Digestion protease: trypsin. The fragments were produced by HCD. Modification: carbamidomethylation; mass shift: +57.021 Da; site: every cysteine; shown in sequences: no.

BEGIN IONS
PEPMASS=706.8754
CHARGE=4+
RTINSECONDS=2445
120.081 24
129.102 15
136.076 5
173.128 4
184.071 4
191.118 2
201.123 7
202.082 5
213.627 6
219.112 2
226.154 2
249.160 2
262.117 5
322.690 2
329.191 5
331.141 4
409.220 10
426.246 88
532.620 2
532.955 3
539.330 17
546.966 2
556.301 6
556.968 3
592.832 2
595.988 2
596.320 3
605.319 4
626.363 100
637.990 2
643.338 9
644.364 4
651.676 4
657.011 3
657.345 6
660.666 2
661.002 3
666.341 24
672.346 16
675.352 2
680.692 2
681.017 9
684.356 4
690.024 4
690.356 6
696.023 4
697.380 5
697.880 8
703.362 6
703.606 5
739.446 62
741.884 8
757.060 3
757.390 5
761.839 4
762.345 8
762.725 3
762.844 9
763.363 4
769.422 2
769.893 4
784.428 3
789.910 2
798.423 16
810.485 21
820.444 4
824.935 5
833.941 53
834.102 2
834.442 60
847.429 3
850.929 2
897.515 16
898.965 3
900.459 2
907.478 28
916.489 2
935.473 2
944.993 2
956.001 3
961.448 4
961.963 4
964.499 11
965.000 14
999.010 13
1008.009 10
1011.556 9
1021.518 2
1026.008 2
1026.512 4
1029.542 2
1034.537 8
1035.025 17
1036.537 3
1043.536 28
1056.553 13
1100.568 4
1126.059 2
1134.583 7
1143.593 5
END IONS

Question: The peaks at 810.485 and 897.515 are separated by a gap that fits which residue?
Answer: Between the peaks lies a gap of 87.030, matching serine (S), for which the residue mass is 87.032.

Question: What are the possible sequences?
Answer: KPAESQKIEREDALAFNSAISLPGPR
ID confidence: very high

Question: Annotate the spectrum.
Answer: y3 at 329.191, y4 at 426.246, y4²⁺ at 213.627, y5 at 539.330, y6 at 626.363, y7 at 739.446, y8 at 810.485, y9 at 897.515, b2 at 226.154, b7 at 769.422, b9 at 1011.556, b13²⁺ at 741.884, b14²⁺ at 798.423, b14³⁺ at 532.620, b15²⁺ at 833.941, b15³⁺ at 556.301, b16²⁺ at 907.478, b16³⁺ at 605.319, b17²⁺ at 964.499, b17³⁺ at 643.338, b18²⁺ at 1008.009, b18³⁺ at 672.346, b19²⁺ at 1043.536, b19³⁺ at 696.023, b21²⁺ at 1143.593, b21³⁺ at 762.725, y4-NH3 at 409.220, b14-NH3²⁺ at 789.910, b15-H2O²⁺ at 824.935, b16-NH3²⁺ at 898.965, b18-H2O²⁺ at 999.010, b19-H2O²⁺ at 1034.537, b19-NH3²⁺ at 1035.025, b21-H2O²⁺ at 1134.583, int IS-CO at 173.128, int NS-H2O at 184.071, int AF-CO at 191.118, int IS at 201.123, int NS at 202.082, int AF at 219.112, int FN at 262.117, imm(F) at 120.081, b14³⁺+i at 532.955, b15²⁺+i at 834.442, b17²⁺+i at 965.000

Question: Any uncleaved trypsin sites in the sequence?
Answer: Yes: after K7 and R10 (2 in all).